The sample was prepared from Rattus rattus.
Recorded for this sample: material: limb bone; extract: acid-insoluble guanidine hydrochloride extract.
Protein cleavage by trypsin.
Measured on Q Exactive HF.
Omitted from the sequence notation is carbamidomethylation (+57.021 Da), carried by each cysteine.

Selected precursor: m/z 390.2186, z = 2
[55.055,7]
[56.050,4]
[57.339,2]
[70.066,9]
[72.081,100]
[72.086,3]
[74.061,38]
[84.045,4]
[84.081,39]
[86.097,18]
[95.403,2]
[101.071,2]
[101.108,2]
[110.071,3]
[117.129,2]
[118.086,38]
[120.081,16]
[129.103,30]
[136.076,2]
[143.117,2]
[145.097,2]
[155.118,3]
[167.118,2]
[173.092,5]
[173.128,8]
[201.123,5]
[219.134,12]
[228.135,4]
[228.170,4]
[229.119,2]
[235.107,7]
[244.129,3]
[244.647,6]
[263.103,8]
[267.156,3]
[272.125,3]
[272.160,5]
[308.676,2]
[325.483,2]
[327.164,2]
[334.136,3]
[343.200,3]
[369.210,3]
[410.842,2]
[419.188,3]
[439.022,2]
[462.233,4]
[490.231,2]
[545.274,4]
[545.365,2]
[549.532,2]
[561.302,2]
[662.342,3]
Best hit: VKDFATV
Match probability: 80%
Also possible: anything else (confidence 20%)
Measured neutral mass: 778.423 Da
Peak assignments:
[55.055,7] [?]
[56.050,4] [?]
[57.339,2] [?]
[70.066,9] [?]
[72.081,100] [immonium V]
[72.086,3] [?]
[74.061,38] [immonium T]
[84.045,4] [?]
[84.081,39] [immonium K-NH3]
[86.097,18] [?]
[95.403,2] [?]
[101.071,2] [?]
[101.108,2] [immonium K]
[110.071,3] [?]
[117.129,2] [?]
[118.086,38] [y1]
[120.081,16] [immonium F]
[129.103,30] [?]
[136.076,2] [?]
[143.117,2] [?]
[145.097,2] [internal AT-CO]
[155.118,3] [?]
[167.118,2] [?]
[173.092,5] [internal AT]
[173.128,8] [?]
[201.123,5] [y2-H2O]
[219.134,12] [y2]
[228.135,4] [?]
[228.170,4] [b2]
[229.119,2] [?]
[235.107,7] [internal DF-CO]
[244.129,3] [internal KD]
[244.647,6] [?]
[263.103,8] [internal DF]
[267.156,3] [?]
[272.125,3] [?]
[272.160,5] [y3-H2O]
[308.676,2] [?]
[325.483,2] [?]
[327.164,2] [?]
[334.136,3] [internal DFA]
[343.200,3] [b3]
[369.210,3] [?]
[410.842,2] [?]
[419.188,3] [?]
[439.022,2] [?]
[462.233,4] [internal KDFA]
[490.231,2] [?]
[545.274,4] [?]
[545.365,2] [?]
[549.532,2] [?]
[561.302,2] [b5]
[662.342,3] [b6]